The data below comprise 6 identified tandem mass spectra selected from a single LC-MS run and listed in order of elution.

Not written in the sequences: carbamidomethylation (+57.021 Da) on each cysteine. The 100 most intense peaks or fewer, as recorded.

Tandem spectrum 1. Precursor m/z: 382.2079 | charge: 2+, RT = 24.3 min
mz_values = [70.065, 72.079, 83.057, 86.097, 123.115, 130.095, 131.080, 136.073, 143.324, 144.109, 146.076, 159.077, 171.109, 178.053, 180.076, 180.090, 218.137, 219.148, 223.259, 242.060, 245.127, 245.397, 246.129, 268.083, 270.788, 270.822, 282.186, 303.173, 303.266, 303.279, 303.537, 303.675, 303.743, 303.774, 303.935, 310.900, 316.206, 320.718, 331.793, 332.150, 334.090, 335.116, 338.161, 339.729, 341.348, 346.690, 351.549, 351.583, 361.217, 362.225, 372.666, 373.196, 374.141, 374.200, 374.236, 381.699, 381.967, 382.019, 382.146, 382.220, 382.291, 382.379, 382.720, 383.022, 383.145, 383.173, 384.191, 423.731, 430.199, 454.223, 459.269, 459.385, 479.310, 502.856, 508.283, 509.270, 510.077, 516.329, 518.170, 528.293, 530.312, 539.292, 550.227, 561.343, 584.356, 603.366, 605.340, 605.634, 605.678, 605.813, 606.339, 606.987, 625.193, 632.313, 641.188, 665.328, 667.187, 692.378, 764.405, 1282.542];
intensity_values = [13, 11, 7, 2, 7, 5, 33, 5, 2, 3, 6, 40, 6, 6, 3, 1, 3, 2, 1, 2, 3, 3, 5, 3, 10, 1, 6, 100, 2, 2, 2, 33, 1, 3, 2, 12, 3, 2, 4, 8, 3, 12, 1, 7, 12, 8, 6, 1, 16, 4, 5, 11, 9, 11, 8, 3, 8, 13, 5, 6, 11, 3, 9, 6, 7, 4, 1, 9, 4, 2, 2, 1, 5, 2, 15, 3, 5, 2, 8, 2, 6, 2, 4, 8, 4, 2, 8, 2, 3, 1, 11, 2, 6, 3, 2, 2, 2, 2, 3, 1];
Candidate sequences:
1) ASPFVSR - 85%
Error: -1.6 ppm
Intensity explained: 38%
From protein: ABC transporter permease (dppC, I3R272)
Species: Haloferax mediterranei
Explained peaks:
- 70.07: P immonium
- 72.08: V immonium
- 131.08: a2
- 159.08: b2
- 245.13: y2-NH3
- 246.13: y4-NH3++
- 303.17: y5++
- 346.69: y6++
- 361.22: y3
- 373.20: precursor-H2O++
- 508.28: y4
- 605.34: y5
- 692.38: y6

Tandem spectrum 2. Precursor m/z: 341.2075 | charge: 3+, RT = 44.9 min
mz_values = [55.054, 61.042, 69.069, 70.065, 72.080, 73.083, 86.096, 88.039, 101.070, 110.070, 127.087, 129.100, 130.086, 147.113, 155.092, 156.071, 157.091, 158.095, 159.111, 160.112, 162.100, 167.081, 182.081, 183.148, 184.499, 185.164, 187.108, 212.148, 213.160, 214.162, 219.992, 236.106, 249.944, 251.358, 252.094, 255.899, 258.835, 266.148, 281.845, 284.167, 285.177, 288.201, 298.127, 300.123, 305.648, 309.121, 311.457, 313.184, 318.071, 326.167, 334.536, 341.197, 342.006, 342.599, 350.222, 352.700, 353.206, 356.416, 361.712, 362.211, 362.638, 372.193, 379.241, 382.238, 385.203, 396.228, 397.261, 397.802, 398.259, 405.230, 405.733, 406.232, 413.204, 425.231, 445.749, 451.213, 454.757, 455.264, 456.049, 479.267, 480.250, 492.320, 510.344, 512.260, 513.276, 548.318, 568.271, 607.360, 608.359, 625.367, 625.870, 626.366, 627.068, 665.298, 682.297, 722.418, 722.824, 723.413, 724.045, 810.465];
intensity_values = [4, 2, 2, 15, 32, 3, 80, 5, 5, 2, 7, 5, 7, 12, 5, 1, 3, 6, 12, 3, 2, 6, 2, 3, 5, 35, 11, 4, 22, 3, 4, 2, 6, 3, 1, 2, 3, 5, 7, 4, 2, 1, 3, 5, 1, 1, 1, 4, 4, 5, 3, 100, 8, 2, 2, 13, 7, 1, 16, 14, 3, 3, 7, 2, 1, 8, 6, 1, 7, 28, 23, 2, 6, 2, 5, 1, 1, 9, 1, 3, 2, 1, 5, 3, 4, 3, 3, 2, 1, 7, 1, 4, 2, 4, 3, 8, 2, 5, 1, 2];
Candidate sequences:
1) IVSPDILHK - 99%
Error: +3.8 ppm
Intensity explained: 54%
From protein: acetate--CoA ligase (ADP-forming) (HFX_0998, I3R3A6)
Species: Haloferax mediterranei
Explained peaks:
- 70.07: P immonium
- 72.08: V immonium
- 73.08: V immonium iso1
- 86.10: L/I immonium
- 88.04: D immonium
- 110.07: H immonium
- 129.10: y1-H2O
- 130.09: y1-NH3
- 147.11: y1
- 159.11: VS-CO internal
- 185.16: a2
- 187.11: VS internal
- 213.16: b2
- 214.16: b2 iso1
- 284.17: y2
- 313.18: y5++
- 361.71: y6++
- 362.21: y6++ iso1
- 379.24: b4-H2O
- 396.23: y7-H2O++
- 397.26: y3
- 405.23: y7++
- 405.73: y7++ iso1
- 406.23: y7++ iso2
- 413.20: SPDI internal
- 454.76: y8++
- 510.34: y4
- 607.36: y5-H2O
- 608.36: y5-H2O iso1
- 625.37: b6
- 626.37: b6 iso1
- 722.42: y6

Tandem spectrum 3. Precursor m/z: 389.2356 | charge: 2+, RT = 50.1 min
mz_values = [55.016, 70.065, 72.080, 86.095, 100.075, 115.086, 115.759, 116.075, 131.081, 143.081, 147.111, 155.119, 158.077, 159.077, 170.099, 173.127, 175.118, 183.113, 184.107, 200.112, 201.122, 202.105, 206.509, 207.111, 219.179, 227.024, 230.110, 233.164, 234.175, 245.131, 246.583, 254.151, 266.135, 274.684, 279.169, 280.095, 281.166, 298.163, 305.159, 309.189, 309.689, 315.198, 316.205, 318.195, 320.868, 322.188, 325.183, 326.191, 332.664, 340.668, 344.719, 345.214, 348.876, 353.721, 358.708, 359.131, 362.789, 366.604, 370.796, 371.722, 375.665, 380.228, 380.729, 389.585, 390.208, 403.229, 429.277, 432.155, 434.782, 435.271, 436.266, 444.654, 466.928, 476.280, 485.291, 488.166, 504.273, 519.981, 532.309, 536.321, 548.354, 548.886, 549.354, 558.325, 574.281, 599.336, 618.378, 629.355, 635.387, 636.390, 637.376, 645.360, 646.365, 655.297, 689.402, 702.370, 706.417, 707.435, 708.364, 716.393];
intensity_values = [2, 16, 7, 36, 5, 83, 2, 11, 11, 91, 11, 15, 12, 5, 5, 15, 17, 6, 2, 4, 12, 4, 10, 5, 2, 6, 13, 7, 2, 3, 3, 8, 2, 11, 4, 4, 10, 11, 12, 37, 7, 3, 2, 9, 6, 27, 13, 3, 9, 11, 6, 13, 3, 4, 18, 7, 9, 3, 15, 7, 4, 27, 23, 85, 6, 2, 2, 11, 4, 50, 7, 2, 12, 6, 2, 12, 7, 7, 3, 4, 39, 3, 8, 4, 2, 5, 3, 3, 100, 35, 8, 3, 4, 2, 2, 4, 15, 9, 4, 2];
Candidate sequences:
1) AASLIFR - 99%
Error: +2.8 ppm
Intensity explained: 58%
From protein: TATA-box-binding protein (tbp3, I3R6J6)
Species: Haloferax mediterranei
Explained peaks:
- 86.10: L/I immonium
- 115.09: a2
- 131.08: AS-CO internal
- 143.08: b2
- 159.08: AS internal
- 173.13: SL-CO internal
- 175.12: y1
- 183.11: SL-H2O internal
- 201.12: SL internal
- 230.11: b3
- 274.68: y4++
- 305.16: y2-NH3
- 309.19: y5-H2O++
- 309.69: y5-H2O++ iso1
- 318.20: y5++
- 322.19: y2
- 325.18: b4-H2O
- 353.72: y6++
- 380.23: precursor-H2O++
- 380.73: precursor-H2O++ iso1
- 435.27: y3
- 548.35: y4
- 549.35: y4 iso1
- 635.39: y5
- 636.39: y5 iso1
- 689.40: y6-NH3
- 706.42: y6

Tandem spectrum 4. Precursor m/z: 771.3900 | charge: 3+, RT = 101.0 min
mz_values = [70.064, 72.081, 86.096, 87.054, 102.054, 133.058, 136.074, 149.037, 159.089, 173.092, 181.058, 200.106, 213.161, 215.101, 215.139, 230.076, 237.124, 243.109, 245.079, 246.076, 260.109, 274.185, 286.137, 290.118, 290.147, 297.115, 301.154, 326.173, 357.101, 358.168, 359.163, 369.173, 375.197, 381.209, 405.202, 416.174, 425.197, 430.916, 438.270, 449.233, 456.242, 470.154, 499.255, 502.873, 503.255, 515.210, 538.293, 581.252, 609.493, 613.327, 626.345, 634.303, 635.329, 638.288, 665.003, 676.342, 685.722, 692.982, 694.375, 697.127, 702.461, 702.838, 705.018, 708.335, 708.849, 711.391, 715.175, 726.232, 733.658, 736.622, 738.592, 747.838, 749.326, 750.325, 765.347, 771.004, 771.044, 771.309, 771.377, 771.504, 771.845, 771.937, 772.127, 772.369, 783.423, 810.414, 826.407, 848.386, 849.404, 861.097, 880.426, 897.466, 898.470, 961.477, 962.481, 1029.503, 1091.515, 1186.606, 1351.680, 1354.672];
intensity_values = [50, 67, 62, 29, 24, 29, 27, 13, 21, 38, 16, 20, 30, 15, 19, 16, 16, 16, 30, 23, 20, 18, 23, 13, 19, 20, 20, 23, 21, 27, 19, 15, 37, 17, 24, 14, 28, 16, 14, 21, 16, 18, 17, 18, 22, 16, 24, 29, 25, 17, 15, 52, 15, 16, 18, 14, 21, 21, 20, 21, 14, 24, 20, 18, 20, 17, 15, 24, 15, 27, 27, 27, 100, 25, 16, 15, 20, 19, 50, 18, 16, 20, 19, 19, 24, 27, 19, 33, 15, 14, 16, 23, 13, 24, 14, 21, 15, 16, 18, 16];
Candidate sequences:
1) LVDNLGVDAPLDELVDMQAER - 90%
Error: +5.0 ppm
Intensity explained: 35%
From protein: Alanine--tRNA ligase (alaS, I3R139)
Species: Haloferax mediterranei
Explained peaks:
- 70.06: P immonium
- 72.08: V immonium
- 86.10: L/I immonium
- 102.05: E immonium
- 213.16: b2
- 286.14: VDA internal
- 326.17: PLD internal
- 358.17: y3-NH3
- 375.20: y3
- 425.20: b4-NH3
- 503.26: y4
- 538.29: b5-NH3
- 634.30: y5
- 694.38: b7-NH3
- 708.34: y12++
- 711.39: b7
- 749.33: y6
- 750.33: y6 iso1
- 848.39: y7
- 880.43: b9-NH3
- 897.47: b9
- 898.47: b9 iso1
- 961.48: y8
- 962.48: y8 iso1
- 1091.52: y20-NH3++
- 1351.68: b13

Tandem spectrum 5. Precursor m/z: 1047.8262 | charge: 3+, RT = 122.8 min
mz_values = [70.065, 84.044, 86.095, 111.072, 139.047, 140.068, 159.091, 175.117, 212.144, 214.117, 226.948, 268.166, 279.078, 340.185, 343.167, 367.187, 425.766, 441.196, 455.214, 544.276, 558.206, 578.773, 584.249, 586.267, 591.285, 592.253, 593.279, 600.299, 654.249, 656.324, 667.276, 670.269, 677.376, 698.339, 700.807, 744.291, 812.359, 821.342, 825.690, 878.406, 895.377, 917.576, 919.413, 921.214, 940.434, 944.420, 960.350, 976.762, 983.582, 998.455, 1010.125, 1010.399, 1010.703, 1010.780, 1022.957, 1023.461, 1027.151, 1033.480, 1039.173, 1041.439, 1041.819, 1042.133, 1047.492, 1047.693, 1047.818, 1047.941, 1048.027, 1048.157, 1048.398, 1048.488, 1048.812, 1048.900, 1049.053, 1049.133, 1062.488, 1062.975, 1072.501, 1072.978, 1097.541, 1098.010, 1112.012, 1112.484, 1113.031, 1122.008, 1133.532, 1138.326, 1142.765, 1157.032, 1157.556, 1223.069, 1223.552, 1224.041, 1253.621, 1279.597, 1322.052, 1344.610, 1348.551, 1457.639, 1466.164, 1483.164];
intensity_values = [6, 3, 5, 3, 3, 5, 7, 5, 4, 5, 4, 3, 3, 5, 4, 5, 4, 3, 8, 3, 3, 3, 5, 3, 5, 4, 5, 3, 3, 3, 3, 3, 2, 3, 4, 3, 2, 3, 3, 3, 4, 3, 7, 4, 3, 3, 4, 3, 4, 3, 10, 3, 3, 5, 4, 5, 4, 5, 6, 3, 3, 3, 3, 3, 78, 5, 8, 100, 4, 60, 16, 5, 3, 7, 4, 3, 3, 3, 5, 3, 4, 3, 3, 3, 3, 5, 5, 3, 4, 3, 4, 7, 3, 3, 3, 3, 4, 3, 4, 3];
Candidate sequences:
1) LPEDEIDSVVGVVENFEDHVPEWM[Oxidation]ANR - 98%
Error: +5.4 ppm
Intensity explained: 58%
From protein: Small ribosomal subunit protein uS13 (rps13P, I3R8A9)
Species: Haloferax mediterranei
Explained peaks:
- 70.07: P immonium
- 84.04: E-H2O immonium
- 86.10: L/I immonium
- 159.09: W immonium
- 175.12: y1
- 340.19: b3
- 343.17: y3-NH3
- 455.21: b4
- 584.25: b5
- 812.36: b7
- 895.38: y14++
- 919.41: y7
- 998.46: b9
- 1010.13: y26+++
- 1022.96: y17++
- 1023.46: y17++ iso1
- 1041.82: precursor-H2O+++
- 1042.13: precursor-NH3+++
- 1047.82: precursor+++
- 1048.16: precursor+++ iso1
- 1048.49: precursor+++ iso2
- 1062.49: b19++
- 1072.50: y18++
- 1097.54: b10
- 1112.01: b20++
- 1113.03: y19-H2O++
- 1122.01: y19++
- 1157.03: y20-NH3++
- 1223.07: y21++
- 1253.62: b12
- 1279.60: y22++
- 1457.64: y25-NH3++
- 1466.16: y25++

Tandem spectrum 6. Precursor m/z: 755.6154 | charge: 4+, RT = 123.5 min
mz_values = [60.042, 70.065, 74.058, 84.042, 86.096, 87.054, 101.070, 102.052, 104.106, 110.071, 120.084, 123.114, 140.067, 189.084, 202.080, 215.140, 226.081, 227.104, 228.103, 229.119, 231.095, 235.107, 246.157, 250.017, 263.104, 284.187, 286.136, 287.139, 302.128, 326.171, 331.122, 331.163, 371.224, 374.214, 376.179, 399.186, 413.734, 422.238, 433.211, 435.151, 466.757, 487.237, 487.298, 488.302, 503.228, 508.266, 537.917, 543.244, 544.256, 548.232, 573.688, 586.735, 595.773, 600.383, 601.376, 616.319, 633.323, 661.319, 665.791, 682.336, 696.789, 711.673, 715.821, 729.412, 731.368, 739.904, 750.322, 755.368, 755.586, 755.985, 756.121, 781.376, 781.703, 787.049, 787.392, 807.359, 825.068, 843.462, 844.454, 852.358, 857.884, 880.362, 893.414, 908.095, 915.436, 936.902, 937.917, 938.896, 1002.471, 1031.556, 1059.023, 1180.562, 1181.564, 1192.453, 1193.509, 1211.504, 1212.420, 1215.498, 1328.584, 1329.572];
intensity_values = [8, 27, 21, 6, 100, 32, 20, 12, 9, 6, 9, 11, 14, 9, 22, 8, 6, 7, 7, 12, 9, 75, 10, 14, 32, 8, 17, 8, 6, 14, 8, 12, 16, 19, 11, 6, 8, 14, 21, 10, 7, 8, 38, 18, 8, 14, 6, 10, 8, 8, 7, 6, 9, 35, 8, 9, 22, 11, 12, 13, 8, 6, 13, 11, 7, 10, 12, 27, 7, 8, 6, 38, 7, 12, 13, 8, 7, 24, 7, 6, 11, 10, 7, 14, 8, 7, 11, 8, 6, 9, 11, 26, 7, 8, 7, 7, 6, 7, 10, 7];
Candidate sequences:
1) DFLDGLPEALEEYHDMITSNEILQAR - 90%
Error: +1.5 ppm
Intensity explained: 40%
From protein: NADH dehydrogenase, subunit CD (Ubiquinone) (nuoCD, I3R386)
Species: Haloferax mediterranei
Explained peaks:
- 70.07: P immonium
- 86.10: L/I immonium
- 101.07: Q immonium
- 110.07: H immonium
- 120.08: F immonium
- 235.11: a2
- 246.16: y2
- 263.10: b2
- 331.12: SNE internal
- 374.21: y3
- 422.24: y7++
- 433.21: FLDG internal
- 487.30: y4
- 488.30: y4 iso1
- 548.23: b5
- 600.38: y5
- 633.32: a6
- 661.32: b6
- 711.67: y18+++
- 729.41: y6
- 787.05: y20+++
- 843.46: y7
- 1031.56: y9

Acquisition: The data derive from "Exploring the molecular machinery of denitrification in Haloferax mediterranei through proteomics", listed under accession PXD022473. Biological source: Haloferax mediterranei ATCC 33500. Conditions of this sample: strain: R-4 (ATCC 33500); material: membrane fraction (detergent micelles); genotype: wild type; treatment: anaerobic with 50 mM nitrate (denitrifying); time: 6 days anaerobic incubation; medium: 20% salt water with 0.5% yeast extract; extract: Triton X-100 solubilised membrane proteins; method: reversed-phase peptide LC, positive ESI QTOF, Auto MS/MS. The digesting enzyme was trypsin. Fragmentation mode: CID.